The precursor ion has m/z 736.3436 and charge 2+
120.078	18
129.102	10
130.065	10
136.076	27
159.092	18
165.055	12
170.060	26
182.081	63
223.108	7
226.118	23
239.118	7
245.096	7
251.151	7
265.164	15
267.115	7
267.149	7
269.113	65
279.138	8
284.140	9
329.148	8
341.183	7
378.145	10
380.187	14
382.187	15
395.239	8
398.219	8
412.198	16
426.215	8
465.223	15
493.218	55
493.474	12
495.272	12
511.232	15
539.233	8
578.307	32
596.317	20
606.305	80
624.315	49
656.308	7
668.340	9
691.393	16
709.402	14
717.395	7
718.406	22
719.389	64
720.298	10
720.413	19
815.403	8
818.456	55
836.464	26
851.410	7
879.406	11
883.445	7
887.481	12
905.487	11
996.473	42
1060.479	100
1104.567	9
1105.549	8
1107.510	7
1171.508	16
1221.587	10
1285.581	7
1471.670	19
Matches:
  WPQPDKPM[Oxidation]FFY	99%
Mods: oxidation on M8; Formula: C73H94N14O17S; Precursor mass error: +5.7 ppm; Cleavages seen: 7 of 10; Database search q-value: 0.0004; From protein: Regulator of nonsense transcripts 1 (UPF1, Q92900); Protein's organism: Homo sapiens; Precursor neutral mass: 1470.673 Da
Assigned peaks:
120.078	18 = imm. F
129.102	10 = none
130.065	10 = none
136.076	27 = imm. Y
159.092	18 = imm. W
165.055	12 = none
170.060	26 = none
182.081	63 = y1
223.108	7 = none
226.118	23 = none
239.118	7 = none
245.096	7 = none
251.151	7 = none
265.164	15 = none
267.115	7 = none
267.149	7 = none
269.113	65 = none
279.138	8 = none
284.140	9 = b2
329.148	8 = y2
341.183	7 = internal PDK
378.145	10 = none
380.187	14 = none
382.187	15 = none
395.239	8 = none
398.219	8 = none
412.198	16 = b3
426.215	8 = none
465.223	15 = none
493.218	55 = none
493.474	12 = none
495.272	12 = none
511.232	15 = none
539.233	8 = internal PM[Oxidation]FF
578.307	32 = none
596.317	20 = none
606.305	80 = none
624.315	49 = none
656.308	7 = y5-CH4SO
668.340	9 = none
691.393	16 = none
709.402	14 = none
717.395	7 = none
718.406	22 = none
719.389	64 = none
720.298	10 = y5
720.413	19 = none
815.403	8 = none
818.456	55 = none
836.464	26 = none
851.410	7 = none
879.406	11 = none
883.445	7 = none
887.481	12 = none
905.487	11 = none
996.473	42 = b8
1060.479	100 = y8
1104.567	9 = none
1105.549	8 = none
1107.510	7 = none
1171.508	16 = y9-NH3
1221.587	10 = y10-CH4SO
1285.581	7 = y10
1471.670	19 = precursor

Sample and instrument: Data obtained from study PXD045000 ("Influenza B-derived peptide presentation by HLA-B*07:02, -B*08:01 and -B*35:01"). This one is from Homo sapiens. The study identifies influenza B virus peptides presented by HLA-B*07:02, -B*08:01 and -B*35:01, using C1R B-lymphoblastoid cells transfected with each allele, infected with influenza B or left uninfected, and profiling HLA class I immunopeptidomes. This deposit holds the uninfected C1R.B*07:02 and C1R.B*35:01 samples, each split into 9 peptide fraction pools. Keep in mind that nobody digested this sample with a protease before measuring it. The measurements were made on Q Exactive.